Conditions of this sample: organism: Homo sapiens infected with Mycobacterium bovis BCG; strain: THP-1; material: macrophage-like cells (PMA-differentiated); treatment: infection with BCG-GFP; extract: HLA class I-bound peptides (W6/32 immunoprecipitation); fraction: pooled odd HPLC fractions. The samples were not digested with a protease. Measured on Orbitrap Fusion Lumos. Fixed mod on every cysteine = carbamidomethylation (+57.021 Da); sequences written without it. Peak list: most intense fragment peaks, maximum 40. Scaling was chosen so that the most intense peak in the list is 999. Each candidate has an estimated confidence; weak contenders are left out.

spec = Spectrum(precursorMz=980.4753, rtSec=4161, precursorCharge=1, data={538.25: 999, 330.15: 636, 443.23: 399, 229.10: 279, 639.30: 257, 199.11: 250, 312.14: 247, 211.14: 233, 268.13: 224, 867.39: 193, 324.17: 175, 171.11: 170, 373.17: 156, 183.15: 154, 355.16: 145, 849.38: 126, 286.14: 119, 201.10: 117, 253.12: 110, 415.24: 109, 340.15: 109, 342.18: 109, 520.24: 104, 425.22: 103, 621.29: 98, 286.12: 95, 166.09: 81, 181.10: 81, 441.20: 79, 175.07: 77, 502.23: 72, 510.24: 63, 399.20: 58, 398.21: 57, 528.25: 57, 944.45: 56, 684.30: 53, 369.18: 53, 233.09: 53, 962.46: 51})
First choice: IPMTPTSSF [0.99]
Modifications: none | Elemental formula: C44H69N9O14S | Monoisotopic mass: 979.4685 Da | Cleavages seen: 8 of 8 | Neutral mass: 979.468 Da
Peak annotations: 166.09 y(1); 253.12 y(2); 340.15 y(3); 441.20 y(4); 538.25 y(5); 639.30 y(6); 867.39 y(8); 211.14 b(2); 342.18 b(3); 443.23 b(4); 520.24 y(5)-H2O; 621.29 y(6)-H2O; 849.38 y(8)-H2O; 425.22 b(4)-H2O; 183.15 a(2); 415.24 a(4); 962.46 parent-H2O; 171.11 internal TP-CO; 175.07 internal SS; 181.10 internal TP-H2O; 199.11 internal TP; 201.10 internal PM-CO; 229.10 internal PM; 233.09 internal MT; 268.13 internal PTS-H2O; 286.14 internal PTS; 312.14 internal PMT-H2O; 330.15 internal PMT; 373.17 internal PTSS; 528.25 internal PMTPT